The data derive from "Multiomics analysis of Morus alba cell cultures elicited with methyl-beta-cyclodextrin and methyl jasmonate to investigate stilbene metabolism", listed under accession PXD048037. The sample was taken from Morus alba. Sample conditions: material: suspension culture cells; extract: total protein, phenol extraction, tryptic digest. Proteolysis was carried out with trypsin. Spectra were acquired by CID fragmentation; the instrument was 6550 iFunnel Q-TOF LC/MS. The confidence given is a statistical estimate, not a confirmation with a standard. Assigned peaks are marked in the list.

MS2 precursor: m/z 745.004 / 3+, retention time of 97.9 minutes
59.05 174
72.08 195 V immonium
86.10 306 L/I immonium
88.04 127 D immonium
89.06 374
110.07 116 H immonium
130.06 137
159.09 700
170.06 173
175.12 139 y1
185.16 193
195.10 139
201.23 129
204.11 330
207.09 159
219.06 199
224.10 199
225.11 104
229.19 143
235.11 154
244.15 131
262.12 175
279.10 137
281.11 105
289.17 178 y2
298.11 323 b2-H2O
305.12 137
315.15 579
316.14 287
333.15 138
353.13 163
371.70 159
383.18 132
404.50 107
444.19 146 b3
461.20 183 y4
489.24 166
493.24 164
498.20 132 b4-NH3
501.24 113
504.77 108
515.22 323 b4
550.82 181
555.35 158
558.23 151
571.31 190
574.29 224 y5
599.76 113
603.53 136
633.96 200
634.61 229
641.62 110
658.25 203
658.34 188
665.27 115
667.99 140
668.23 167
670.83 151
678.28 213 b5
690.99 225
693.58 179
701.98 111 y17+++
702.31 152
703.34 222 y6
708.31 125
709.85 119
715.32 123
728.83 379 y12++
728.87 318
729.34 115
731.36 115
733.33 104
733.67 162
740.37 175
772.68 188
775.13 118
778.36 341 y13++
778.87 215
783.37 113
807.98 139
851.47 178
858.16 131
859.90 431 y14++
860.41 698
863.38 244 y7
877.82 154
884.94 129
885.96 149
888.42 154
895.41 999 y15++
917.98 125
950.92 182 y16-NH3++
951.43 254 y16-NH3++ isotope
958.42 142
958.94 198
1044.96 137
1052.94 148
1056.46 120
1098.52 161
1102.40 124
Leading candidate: [+42.0106]-SWQAYVDDHLLC[+57.0215]EIDGNR [0.99]
Modified residues: acetylation on the N-terminus and carbamidomethylation on C12
Elemental formula: C96H141N27O33S
Calculated monoisotopic mass: 2231.9906 Da
Protein: Profilin (L484_005874, W9R775)
Stretches of unproven order: W2-Q3, D7-L11, D15-G16